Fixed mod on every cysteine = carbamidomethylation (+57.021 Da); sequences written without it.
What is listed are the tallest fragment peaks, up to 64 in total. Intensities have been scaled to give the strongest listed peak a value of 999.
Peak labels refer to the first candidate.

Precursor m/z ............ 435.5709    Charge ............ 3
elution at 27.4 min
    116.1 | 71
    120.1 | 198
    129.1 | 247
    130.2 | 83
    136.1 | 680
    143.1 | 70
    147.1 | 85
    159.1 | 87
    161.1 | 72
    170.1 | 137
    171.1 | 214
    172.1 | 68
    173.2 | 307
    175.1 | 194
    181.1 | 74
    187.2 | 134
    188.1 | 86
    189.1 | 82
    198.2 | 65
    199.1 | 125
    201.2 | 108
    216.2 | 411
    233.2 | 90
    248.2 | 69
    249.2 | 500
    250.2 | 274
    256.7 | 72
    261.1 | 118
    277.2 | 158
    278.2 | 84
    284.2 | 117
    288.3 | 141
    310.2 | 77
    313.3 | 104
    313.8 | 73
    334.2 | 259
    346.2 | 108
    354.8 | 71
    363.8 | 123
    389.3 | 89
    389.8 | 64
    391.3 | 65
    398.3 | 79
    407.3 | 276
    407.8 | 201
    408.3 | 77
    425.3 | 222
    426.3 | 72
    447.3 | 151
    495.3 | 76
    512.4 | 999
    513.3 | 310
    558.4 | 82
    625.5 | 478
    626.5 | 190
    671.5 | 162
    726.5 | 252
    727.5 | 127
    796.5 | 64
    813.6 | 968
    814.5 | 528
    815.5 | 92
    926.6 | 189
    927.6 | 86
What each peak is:
  512.4 y4
  813.6 y7
  136.1 immonium Y
  814.5 y7 isotope
  625.5 y5
  216.2 b2
  513.3 y4 isotope
  407.3 y7++ or y3-H2O
  726.5 y6
  425.3 y3
  175.1 y1
  626.5 y5 isotope
  926.6 y8
  288.3 y2
  727.5 y6 isotope
  199.1 b2-NH3
  363.8 y6++
  313.3 y5++
  927.6 y8 isotope
  398.3 y7-H2O++
  495.3 y4-NH3
  256.7 y4++
  426.3 y3 isotope
  354.8 y6-H2O++
  198.2 b2-H2O
  796.5 y7-NH3
Shortlist:
1) TNYLSTISHLR [secure]
PTMs: none; Elemental formula: C57H93N17O18; Precursor error: +1.9 ppm; Share of listed intensity explained: 58%; Bonds covered: 9 of 10; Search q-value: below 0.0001; Source protein: DNA-directed RNA polymerase subunit beta (Nmar_0347, A9A459); Position in protein: 417-427; Species: Nitrosopumilus maritimus; Measured neutral mass: 1303.691 Da

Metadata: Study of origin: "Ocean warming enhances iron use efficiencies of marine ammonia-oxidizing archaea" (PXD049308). Sampled organism(s): Nitrosopumilus maritimus SCM1. Enzymatic digestion was performed using trypsin. Acquired on Orbitrap Fusion. Fragment m/z values are accurate only to about 0.5.